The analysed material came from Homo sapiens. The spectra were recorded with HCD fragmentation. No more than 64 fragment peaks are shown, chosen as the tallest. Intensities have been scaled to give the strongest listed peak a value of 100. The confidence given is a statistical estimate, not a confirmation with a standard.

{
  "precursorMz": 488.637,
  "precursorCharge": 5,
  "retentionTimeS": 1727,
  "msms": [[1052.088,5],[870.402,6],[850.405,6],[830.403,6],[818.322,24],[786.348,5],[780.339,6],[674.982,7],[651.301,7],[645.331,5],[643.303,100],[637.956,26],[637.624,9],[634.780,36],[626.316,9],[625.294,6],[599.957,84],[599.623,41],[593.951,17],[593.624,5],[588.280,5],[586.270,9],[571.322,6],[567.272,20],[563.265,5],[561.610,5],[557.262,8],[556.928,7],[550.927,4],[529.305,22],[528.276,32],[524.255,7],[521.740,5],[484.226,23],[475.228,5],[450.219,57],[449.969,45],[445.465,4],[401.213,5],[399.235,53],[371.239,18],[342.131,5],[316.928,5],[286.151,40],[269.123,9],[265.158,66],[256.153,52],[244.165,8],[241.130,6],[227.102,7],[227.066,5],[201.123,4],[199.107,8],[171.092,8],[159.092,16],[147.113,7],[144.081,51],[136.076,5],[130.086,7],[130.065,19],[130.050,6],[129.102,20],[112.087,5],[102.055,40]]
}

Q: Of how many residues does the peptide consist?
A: Length: 19 residues.

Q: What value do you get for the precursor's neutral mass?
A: Result 2438.149 Da; calc: (m/z − 1.00728) × 5.

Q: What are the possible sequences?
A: REIEDPEDRKPEDWDERPK
Estimated confidence: 99%
Competing matches: none in contention

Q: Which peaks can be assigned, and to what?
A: 147.11 (y1), 244.17 (y2), 529.31 (y4), 265.16 (y4²⁺), 830.40 (y6), 586.27 (y9²⁺), 524.26 (y12³⁺), 850.41 (y13²⁺), 567.27 (y13³⁺), 599.62 (y14³⁺), 637.96 (y15³⁺), 286.15 (b2), 399.24 (b3), 528.28 (b4), 643.30 (b5), 637.62 (b15³⁺), 129.10 (y1-H2O), 130.09 (y1-NH3), 256.15 (y4-H2O²⁺), 626.32 (y5-H2O), 269.12 (b2-NH3), 625.29 (b5-H2O), 371.24 (a3), 199.11 (int PE-CO), 227.10 (int PE), 342.13 (int EDP), 102.06 (immonium E), 112.09 (immonium R-NH3), 159.09 (immonium W), 599.96 (y14³⁺ 13C)

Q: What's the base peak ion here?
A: m/z 643.303 is labelled b5, which refers to the first 5 residues (REIED), charge 1+.

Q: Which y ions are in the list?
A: y1, y2, y4, y6, y9, y12, y13, y14 and y15.

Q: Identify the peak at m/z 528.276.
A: Ion b4 is the peak at m/z 528.276: the first 4 residues (REIE), charge 1+.